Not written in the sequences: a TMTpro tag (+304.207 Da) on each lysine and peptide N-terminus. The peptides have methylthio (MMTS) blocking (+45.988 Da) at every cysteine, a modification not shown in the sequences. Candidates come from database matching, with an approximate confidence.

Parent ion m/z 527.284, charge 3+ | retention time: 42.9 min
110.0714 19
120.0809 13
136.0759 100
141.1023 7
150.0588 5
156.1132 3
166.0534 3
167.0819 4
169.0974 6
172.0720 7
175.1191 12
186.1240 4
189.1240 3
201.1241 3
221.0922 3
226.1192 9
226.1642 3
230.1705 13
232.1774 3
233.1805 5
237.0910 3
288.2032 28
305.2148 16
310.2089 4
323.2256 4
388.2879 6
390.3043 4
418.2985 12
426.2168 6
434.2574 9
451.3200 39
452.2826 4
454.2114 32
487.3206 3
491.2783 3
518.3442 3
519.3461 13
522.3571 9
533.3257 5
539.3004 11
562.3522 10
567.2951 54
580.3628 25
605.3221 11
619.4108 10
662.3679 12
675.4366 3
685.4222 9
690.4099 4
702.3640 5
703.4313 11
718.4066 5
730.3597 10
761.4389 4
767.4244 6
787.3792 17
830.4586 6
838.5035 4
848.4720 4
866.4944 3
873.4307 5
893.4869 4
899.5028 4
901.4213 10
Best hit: CLYGNVEK
Assignment confidence: 99%
Modifications: only the fixed ones
Source protein: Heterogeneous nuclear ribonucleoprotein L (HNRNPL, P14866)
Residues: 404-411
Precursor neutral mass: 1578.830 Da
Specificity: one end was not made by the enzyme
Order not shown by the fragments: none
Fragment assignments: {"451.3200": "y1 +K", "226.1642": "y1 2+", "580.3628": "y2 +E", "454.2114": "b1 +C", "567.2951": "b2 +L", "730.3597": "b3 +Y", "787.3792": "b4 +G", "901.4213": "b5 +N", "562.3522": "y2-H2O", "426.2168": "a1", "539.3004": "a2", "702.3640": "a3", "873.4307": "a5", "172.0720": "int GN", "221.0922": "int YG", "136.0759": "imm. Y", "305.2148": "whole tag"}

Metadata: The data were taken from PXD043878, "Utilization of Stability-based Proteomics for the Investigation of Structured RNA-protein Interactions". The origin of the sample is Homo sapiens. Sample conditions: strain: LNCaP; material: nuclear lysate. Digestion: trypsin. Mass spectrometer Orbitrap Exploris 480, fragmentation HCD.